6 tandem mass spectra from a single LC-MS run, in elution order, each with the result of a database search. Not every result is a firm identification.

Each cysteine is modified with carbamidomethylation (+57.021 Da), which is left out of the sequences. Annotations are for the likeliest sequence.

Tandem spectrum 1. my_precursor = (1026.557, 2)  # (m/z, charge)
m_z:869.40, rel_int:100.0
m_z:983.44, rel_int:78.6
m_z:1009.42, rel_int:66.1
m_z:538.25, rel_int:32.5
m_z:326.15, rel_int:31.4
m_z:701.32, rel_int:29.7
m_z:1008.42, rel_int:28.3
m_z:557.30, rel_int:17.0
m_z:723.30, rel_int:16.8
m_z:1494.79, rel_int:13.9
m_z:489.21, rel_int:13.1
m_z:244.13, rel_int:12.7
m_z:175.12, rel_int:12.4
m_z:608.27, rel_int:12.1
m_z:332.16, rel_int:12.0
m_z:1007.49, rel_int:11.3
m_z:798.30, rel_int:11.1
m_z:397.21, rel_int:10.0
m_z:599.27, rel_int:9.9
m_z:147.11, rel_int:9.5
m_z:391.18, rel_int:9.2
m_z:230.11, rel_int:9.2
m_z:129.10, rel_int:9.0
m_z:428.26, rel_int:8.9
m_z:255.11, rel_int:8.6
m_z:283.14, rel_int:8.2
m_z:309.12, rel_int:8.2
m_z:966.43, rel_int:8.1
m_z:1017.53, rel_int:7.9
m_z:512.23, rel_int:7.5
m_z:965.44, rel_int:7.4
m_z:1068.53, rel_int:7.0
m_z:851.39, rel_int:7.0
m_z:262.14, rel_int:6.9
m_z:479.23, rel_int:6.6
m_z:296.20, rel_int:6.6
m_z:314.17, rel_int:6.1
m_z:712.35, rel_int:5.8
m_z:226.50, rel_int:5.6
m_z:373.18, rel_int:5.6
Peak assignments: none made
Sequences that fit: unknown

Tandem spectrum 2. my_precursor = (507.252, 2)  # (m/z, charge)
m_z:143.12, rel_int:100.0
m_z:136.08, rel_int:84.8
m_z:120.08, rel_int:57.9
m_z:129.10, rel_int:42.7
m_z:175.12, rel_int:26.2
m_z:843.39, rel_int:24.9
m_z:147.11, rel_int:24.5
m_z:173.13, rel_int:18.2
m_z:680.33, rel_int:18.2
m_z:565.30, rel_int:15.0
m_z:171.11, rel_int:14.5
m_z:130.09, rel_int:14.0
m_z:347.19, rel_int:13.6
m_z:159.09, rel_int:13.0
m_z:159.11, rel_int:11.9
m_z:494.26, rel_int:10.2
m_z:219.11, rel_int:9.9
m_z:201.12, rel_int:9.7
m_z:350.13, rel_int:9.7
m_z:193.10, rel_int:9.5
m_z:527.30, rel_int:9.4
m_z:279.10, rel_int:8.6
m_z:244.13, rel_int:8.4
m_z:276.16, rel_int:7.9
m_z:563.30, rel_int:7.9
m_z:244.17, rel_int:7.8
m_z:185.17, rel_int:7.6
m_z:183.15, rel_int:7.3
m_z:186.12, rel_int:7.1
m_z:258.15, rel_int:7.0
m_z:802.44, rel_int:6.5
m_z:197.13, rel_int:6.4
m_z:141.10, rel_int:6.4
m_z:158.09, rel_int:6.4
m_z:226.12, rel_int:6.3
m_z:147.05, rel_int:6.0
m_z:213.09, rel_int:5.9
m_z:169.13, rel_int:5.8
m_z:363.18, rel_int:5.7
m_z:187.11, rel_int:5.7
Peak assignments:
120.08,imm F
129.10,y1-H2O
130.09,y1-NH3
136.08,imm Y
143.12,a2
147.11,y1
171.11,b2
219.11,AF internal
258.15,y2-H2O
276.16,y2
279.10,YD internal
347.19,y3
350.13,YDA internal
494.26,y4
565.30,y5
680.33,y6
843.39,y7
Sequences that fit:
1) GIYDAFAEK (99%)
Theoretical neutral mass: 1012.4866 Da

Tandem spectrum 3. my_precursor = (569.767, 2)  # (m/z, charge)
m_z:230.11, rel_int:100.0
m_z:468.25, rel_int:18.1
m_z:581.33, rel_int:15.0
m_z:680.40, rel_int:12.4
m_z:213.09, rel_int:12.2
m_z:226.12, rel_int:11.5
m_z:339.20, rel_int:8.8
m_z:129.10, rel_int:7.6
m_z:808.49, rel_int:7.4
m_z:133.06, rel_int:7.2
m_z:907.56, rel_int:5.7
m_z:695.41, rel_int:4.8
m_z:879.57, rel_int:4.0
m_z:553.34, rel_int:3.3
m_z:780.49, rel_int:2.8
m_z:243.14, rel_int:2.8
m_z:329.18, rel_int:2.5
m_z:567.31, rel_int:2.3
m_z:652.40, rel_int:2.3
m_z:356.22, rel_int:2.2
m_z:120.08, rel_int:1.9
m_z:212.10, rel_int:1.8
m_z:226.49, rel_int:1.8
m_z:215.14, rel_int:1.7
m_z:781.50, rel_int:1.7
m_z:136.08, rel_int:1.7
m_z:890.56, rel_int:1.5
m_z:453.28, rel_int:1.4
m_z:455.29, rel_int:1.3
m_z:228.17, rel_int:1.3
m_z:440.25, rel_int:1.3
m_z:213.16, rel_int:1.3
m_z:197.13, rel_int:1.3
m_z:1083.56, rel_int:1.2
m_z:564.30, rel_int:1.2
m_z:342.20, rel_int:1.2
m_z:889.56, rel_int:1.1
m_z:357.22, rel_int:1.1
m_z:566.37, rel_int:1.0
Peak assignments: none made
Sequences that fit: no peptide assigned

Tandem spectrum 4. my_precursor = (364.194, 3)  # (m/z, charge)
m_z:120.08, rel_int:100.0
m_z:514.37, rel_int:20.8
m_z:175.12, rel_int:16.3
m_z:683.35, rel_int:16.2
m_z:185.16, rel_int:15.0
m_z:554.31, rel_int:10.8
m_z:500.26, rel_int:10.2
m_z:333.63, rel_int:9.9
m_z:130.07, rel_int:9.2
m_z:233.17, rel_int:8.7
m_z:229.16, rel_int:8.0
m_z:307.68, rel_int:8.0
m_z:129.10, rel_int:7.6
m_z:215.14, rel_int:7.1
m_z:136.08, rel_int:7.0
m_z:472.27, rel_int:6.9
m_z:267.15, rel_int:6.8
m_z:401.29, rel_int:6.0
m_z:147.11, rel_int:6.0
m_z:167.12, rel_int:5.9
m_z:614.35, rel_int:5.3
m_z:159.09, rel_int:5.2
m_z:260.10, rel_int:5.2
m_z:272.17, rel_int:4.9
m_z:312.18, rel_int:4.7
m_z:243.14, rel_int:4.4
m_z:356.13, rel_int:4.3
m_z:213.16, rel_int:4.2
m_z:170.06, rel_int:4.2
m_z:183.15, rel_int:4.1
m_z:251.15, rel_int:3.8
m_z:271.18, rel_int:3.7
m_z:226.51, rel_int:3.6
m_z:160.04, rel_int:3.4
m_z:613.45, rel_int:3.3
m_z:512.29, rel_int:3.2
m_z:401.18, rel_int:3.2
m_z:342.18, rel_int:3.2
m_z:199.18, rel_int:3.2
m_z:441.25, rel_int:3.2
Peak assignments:
120.08,imm F
175.12,y1
215.14,LE-CO internal
243.14,LE internal
251.15,IH internal
267.15,a2
312.18,y2
342.18,y5++
554.31,y4
683.35,y5
Sequences that fit:
1) FFLEEIHR (50%)

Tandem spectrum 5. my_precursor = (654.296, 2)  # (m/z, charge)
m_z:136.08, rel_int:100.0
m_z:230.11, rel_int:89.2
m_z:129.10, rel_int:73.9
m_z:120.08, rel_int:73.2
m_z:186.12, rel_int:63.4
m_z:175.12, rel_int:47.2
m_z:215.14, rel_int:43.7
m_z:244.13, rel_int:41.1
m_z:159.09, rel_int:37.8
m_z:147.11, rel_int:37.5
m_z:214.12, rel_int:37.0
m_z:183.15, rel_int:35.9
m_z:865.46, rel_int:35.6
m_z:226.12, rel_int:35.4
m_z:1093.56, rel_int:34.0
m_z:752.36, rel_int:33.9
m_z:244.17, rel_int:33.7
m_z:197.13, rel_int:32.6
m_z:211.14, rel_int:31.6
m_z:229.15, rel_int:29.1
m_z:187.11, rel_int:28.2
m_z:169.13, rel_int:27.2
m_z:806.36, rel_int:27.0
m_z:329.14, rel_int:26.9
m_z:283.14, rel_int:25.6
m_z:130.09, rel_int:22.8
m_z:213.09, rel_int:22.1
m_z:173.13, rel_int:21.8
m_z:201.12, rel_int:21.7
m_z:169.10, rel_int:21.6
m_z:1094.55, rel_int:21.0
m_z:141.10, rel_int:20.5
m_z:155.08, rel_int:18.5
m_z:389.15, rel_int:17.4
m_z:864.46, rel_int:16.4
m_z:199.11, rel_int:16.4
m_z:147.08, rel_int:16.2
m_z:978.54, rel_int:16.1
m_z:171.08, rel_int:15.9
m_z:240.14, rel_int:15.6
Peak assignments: none made
Sequences that fit: unidentified

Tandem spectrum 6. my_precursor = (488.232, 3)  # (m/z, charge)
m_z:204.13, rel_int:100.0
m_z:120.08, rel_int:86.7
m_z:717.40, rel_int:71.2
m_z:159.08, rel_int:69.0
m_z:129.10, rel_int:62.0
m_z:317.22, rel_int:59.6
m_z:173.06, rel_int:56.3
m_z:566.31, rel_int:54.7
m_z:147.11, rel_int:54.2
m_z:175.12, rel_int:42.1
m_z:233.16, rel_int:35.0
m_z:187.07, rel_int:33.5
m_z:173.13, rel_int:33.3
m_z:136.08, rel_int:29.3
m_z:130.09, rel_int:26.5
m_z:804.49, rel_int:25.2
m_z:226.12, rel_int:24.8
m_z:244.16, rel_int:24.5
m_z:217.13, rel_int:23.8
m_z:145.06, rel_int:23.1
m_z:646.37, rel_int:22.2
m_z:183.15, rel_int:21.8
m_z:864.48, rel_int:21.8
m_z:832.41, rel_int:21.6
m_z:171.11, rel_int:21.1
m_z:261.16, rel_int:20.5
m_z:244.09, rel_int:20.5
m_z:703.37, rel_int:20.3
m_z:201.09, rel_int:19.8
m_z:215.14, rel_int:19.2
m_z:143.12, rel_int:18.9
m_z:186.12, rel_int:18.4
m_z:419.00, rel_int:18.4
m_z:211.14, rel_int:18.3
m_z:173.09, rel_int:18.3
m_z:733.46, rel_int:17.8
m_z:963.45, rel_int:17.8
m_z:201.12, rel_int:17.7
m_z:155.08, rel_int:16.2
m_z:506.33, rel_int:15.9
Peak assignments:
120.08,imm F
159.08,a2
175.12,y1
187.07,b2
566.31,y4
703.37,y5
832.41,y6
963.45,y7
Sequences that fit:
1) DAAELMEHPFFR (95%)
Theoretical neutral mass: 1461.6711 Da

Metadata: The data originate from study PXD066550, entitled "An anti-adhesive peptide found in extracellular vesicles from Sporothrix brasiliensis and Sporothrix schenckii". The sample was sourced from Sporothrix sp. Extracellular vesicles were isolated from two sporotrichosis agents, Sporothrix brasiliensis and Sporothrix schenckii, grown on solid medium, and their protein cargo was characterised by label-free proteomics to find shared and species-specific components. Three biological replicates per species were run, mostly in technical duplicate. Digestion enzyme: trypsin. Acquisition: HCD on Orbitrap Exploris 480.